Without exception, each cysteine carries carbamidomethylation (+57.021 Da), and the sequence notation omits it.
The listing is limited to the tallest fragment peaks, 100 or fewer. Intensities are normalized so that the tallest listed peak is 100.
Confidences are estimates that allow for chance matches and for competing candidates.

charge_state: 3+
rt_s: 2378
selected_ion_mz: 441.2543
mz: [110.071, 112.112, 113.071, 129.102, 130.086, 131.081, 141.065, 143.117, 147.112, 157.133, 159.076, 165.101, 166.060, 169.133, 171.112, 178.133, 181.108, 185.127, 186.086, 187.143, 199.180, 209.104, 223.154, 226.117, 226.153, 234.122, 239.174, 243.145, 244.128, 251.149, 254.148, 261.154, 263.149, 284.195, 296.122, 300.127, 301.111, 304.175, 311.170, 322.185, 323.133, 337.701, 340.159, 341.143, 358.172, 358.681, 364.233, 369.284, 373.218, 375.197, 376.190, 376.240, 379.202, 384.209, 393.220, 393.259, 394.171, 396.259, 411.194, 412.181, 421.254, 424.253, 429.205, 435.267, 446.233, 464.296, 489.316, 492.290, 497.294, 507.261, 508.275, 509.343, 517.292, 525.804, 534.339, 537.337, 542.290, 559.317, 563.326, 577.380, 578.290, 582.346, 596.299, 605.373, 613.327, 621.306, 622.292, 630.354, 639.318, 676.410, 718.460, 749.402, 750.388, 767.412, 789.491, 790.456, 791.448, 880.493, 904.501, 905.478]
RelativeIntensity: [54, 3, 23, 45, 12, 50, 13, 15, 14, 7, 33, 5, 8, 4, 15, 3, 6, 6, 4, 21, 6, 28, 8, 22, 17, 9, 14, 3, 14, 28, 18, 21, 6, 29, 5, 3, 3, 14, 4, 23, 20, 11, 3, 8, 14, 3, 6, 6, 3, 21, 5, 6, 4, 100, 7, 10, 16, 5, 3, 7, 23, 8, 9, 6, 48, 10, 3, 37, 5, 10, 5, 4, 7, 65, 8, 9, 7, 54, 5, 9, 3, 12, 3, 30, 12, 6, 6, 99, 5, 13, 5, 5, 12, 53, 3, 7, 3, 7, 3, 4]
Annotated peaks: [(147.112, "y(1) +K"), (261.154, "y(2) +N"), (131.081, "y(2)^2"), (375.197, "y(3) +N"), (446.233, "y(4) +A"), (559.317, "y(5) +I"), (630.354, "y(6) +A"), (767.412, "y(7) +H"), (384.209, "y(7)^2"), (880.493, "y(8) +I"), (497.294, "y(9)^2 +L"), (525.804, "y(10)^2 +G"), (582.346, "y(11)^2 +I"), (159.076, "b(2) +GT"), (129.102, "y(1)-H2O"), (130.086, "y(1)-NH3"), (243.145, "y(2)-H2O"), (244.128, "y(2)-NH3"), (358.172, "y(3)-NH3"), (429.205, "y(4)-NH3"), (542.290, "y(5)-NH3"), (613.327, "y(6)-NH3"), (750.388, "y(7)-NH3"), (517.292, "y(10)-NH3^2"), (141.065, "b(2)-H2O"), (254.148, "b(3)-H2O"), (311.170, "b(4)-H2O"), (424.253, "b(5)-H2O"), (537.337, "b(6)-H2O"), (337.701, "b(7)-H2O^2"), (373.218, "b(8)-H2O^2"), (143.117, "int. IG-CO"), (157.133, "int. AI-CO"), (171.112, "int. IG"), (181.108, "int. HA-CO"), (185.127, "int. AI"), (186.086, "int. AN"), (209.104, "int. HA"), (223.154, "int. IH-CO"), (251.149, "int. IH"), (284.195, "int. IGL"), (300.127, "int. ANN"), (322.185, "int. IHA"), (364.233, "int. LIH"), (393.220, "int. HAIA"), (421.254, "int. GLIH"), (435.267, "int. LIHA"), (110.071, "Imm-H")]
Top hit: GTIGLIHAIANNK
Certainty: 0.99
Other possibilities: -
Chemical formula: C58H100N18O17; Monoisotopic mass: 1320.7514 Da; Precursor mass error: -7.8 ppm; Explained intensity: 70%; Protein: Ubiquitin carboxyl-terminal hydrolase isozyme L3 (UCHL3, P15374); Position in protein: 96-108; Order taken from the database: G1-T2

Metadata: Sample organism: Homo sapiens. Fragment ions were generated by HCD.